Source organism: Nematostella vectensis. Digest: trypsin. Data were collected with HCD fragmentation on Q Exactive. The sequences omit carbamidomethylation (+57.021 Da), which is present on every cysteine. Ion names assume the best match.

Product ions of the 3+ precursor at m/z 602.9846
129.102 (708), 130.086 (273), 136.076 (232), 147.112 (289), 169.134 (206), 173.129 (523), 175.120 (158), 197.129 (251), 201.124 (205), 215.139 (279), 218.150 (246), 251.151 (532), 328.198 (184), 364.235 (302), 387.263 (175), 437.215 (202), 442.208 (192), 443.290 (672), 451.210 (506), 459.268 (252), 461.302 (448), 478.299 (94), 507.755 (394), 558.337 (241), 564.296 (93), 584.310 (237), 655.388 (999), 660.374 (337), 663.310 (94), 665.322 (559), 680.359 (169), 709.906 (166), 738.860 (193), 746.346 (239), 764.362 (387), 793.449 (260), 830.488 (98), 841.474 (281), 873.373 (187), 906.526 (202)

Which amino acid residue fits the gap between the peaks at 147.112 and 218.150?
The gap equals 71.038 and corresponds to alanine (A), which has a residue mass of 71.037.

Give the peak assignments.
147.112  y1 +K
218.150  y2 +A
478.299  y4 +FL
680.359  y6 +SD
793.449  y7 +I
906.526  y8 +L
663.310  b5
764.362  b6 +T
451.210  b7++ +H
507.755  b8++ +L
564.296  b9++ +I
665.322  b11++ +SD
738.860  b12++ +F
129.102  y1-H2O
130.086  y1-NH3
201.124  y2-NH3
746.346  b6-H2O
442.208  b7-H2O++
364.235  int(HLI)
136.076  immonium Y

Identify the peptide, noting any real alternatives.
- DRDYLTHLISDFLAK (prob. 99%)

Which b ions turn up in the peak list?
b5, b6, b7, b8, b9, b11 and b12.

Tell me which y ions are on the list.
y1, y2, y4, y6, y7 and y8.

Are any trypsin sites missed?
The enzyme failed to cut after R2, giving a count of 1.